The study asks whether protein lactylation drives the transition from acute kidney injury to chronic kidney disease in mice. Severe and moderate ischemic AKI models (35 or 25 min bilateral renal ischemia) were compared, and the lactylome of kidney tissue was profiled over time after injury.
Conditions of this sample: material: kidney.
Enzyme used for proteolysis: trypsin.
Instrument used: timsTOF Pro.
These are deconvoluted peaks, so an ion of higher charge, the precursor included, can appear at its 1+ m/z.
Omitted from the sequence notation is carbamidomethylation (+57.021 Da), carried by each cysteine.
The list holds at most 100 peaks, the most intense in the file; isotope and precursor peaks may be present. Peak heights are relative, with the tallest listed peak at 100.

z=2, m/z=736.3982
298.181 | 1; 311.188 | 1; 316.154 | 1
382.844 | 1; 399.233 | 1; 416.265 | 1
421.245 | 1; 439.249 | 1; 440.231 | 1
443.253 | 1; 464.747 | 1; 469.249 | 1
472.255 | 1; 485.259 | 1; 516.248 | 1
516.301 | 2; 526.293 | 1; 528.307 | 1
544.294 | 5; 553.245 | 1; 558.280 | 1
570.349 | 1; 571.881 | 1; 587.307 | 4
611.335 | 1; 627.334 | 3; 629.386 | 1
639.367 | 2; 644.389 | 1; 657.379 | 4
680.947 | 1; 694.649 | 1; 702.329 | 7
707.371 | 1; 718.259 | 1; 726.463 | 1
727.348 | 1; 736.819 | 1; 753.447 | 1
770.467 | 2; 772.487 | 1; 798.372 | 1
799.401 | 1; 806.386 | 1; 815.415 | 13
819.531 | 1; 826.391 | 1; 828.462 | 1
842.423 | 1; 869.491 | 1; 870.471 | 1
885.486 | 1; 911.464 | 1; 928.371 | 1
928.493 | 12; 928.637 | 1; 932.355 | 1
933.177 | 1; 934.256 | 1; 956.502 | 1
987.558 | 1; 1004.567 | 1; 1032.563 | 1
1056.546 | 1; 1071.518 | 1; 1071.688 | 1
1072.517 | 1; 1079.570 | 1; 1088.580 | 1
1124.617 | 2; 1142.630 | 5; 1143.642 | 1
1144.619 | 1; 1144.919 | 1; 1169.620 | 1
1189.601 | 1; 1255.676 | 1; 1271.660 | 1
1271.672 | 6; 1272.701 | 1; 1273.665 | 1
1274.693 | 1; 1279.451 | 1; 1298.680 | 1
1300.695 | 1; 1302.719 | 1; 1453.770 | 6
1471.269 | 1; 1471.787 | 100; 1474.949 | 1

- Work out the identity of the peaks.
  440.231 y(3) +HQR
587.307 y(4) +F
702.329 y(5) +D
815.415 y(6) +L
928.493 y(7) +I
464.747 y(7)^2
1142.630 y(8) +K(+86.04)
1271.672 y(9) +E
544.294 b(4)
657.379 b(5) +I
770.467 b(6) +L
885.486 b(7) +D
443.253 b(7)^2
1032.563 b(8) +F
1169.620 b(9) +H
911.464 y(7)-17
1124.617 y(8)-18
627.334 y(9)-18^2
526.293 b(4)-18
639.367 b(5)-18
753.447 b(6)-17
516.301 a(4)
629.386 a(5)
1004.567 a(8)
1471.787 prec
570.349 internal-LEK(+86.04)I
1143.642 y(8) isotope

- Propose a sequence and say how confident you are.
  SLEK(+86.04)ILDFHQR
Match probability: 0.90
Could also be: none

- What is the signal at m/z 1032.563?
  m/z 1032.563 corresponds to b(8), i.e. the first 8 residues (SLEKILDF), charge 1+.

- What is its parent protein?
  FERM, ARHGEF and pleckstrin domain-containing protein 2 (Farp2, Q91VS8), residues 196 to 206.

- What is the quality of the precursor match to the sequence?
  The deviation from the calculated m/z of 736.3988 is -0.8 ppm.

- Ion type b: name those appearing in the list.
  b4, b5, b6, b7, b8 and b9.